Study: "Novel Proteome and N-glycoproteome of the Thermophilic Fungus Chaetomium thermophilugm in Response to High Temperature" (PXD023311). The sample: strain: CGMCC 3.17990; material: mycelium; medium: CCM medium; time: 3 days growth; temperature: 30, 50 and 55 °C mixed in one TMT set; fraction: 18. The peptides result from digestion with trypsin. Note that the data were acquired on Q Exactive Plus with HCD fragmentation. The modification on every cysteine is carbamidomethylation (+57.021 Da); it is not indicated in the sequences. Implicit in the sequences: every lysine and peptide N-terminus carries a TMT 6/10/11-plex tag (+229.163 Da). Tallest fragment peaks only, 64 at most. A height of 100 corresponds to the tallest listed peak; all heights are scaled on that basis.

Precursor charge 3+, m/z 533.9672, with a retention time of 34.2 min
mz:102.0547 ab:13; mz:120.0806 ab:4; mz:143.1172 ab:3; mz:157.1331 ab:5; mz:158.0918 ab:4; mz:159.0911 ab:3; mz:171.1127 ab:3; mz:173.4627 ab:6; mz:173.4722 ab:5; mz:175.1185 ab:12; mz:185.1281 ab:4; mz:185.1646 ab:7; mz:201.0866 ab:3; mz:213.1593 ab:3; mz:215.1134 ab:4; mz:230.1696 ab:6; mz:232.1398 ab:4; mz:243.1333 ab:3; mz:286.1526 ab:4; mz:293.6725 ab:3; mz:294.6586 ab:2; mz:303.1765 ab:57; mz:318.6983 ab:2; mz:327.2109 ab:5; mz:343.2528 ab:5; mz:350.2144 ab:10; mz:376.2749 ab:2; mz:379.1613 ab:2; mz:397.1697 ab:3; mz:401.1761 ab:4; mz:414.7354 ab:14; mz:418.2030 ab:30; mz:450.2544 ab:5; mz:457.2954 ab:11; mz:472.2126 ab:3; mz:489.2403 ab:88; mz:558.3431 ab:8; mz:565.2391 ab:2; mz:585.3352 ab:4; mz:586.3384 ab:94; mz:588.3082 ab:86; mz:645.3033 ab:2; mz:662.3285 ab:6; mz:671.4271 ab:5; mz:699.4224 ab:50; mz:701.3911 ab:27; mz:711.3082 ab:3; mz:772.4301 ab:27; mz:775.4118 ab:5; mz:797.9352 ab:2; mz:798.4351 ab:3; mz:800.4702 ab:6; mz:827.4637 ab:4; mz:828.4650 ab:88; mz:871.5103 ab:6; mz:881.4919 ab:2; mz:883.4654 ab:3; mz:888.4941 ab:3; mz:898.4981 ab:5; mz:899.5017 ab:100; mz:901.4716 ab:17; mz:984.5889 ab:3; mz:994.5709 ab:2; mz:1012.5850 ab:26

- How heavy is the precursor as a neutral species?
  Multiplying (m/z − 1.00728) by 3 gives a neutral mass of 1598.880 Da.

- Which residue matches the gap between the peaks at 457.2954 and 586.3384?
  Observed difference: 129.0430. Matching residue: glutamate (E). Residue mass: 129.0426.

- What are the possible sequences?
  - LNELEALVADAGR (confidence 99%)

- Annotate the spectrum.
  b6 (899.5017), b3 (586.3384), b5 (828.4650), y5 (489.2403), y6 (588.3082), y3 (303.1765), b4 (699.4224), y4 (418.2030), y8 (772.4301), y7 (701.3911), b7 (1012.5850), y9 (901.4716), imm(E) (102.0547), y1 (175.1185), b2 (457.2954), a3 (558.3431), int(LV-CO) (185.1646), a5 (800.4702), a6 (871.5103), whole tag (230.1696), a4 (671.4271), int(AL-CO) (157.1331), b1 (343.2528), y1-NH3 (158.0918), y2-NH3 (215.1134), y2 (232.1398), int(AL) (185.1281), y3-NH3 (286.1526), y4-NH3 (401.1761), int(EL) (243.1333), int(LV) (213.1593), y9-H2O (883.4654), y5-NH3 (472.2126), a7 (984.5889), int(EA) (201.0866), int(VA-CO) (143.1172), int(VA) (171.1127), y6 2+ (294.6586), b6-H2O (881.4919), b7-H2O (994.5709)

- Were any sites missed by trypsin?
  No, none.

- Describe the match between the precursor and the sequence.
  m/z calculated: 533.9683. Resulting error: -2.1 ppm.

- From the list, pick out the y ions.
  y1, y2, y3, y4, y5, y6, y7, y8 and y9.

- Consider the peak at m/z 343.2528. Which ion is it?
  That peak, m/z 343.2528, is b1: the first residue (L), charge 1+.